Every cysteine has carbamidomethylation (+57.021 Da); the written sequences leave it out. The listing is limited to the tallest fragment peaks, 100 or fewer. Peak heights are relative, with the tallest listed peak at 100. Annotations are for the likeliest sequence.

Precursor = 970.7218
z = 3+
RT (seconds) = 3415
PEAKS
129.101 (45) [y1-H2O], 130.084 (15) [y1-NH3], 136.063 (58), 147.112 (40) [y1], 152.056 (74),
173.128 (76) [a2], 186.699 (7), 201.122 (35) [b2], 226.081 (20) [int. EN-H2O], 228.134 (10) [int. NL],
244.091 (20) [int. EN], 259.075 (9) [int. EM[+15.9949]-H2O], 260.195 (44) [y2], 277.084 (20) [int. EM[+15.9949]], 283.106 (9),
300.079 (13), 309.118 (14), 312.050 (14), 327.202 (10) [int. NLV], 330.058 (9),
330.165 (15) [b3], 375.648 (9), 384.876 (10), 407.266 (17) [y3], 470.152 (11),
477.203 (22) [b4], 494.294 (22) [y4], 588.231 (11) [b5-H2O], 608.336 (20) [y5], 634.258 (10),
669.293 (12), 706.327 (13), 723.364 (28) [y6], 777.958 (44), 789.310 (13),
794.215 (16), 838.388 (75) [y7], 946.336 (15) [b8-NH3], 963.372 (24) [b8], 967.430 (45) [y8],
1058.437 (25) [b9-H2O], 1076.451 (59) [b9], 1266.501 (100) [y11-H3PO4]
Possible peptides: {"SLEM[+15.9949]ENENLVENGADS[+79.9663]DEDDNSFLK": "99%"}
Mods: oxidation on M4 and phosphorylation on S16 | Theoretical neutral mass: 2909.1434 Da | Error: +0.1 ppm | Explained intensity: 71% | Backbone bonds with an ion: 13 of 24 | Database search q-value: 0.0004 | Residues whose order the peaks leave open: S1-L2, E5-N8, V10-D17

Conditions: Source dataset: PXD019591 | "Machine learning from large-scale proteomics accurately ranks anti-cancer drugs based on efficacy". Taxon: Homo sapiens. The sample: material: cancer cell line. Digestion protease: trypsin. Analysis was carried out on Q Exactive Plus.